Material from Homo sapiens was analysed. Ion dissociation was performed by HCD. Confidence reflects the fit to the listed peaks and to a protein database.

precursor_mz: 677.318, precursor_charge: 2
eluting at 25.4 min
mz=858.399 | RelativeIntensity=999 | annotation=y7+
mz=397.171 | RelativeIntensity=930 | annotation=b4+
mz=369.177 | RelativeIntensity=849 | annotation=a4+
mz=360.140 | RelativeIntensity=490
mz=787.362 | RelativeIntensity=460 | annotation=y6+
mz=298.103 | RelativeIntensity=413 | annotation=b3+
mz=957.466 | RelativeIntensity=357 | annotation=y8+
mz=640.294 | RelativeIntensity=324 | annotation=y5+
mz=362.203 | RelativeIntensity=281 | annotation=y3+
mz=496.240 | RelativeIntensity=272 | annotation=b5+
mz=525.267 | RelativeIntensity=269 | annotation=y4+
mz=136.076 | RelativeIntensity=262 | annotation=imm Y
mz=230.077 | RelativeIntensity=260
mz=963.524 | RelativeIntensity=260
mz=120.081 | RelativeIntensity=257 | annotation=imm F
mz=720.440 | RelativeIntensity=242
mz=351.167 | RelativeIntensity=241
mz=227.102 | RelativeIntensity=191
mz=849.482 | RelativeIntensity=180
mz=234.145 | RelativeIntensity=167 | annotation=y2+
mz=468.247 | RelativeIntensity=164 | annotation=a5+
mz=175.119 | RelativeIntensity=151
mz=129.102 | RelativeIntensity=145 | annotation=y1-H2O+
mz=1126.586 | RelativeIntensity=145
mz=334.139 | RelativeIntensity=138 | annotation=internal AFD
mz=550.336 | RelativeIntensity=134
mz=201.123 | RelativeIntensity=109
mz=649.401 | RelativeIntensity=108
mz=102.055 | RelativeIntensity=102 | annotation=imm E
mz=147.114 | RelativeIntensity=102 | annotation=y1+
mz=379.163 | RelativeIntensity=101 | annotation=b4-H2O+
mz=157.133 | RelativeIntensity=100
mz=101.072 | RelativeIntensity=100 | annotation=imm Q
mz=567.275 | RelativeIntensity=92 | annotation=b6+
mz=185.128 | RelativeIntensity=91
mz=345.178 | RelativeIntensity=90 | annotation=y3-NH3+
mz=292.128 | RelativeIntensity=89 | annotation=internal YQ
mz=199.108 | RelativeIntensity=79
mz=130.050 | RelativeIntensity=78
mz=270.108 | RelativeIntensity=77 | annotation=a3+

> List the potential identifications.
(pyro)-QGEVVAFDYQSK
How sure: 99%
Alternative assignments: none

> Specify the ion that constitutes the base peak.
m/z 858.399 is identified as y7+, representing the last 7 residues (AFDYQSK), charge 1+.

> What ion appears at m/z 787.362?
m/z 787.362 = y6+; the last 6 residues (FDYQSK), charge 1+.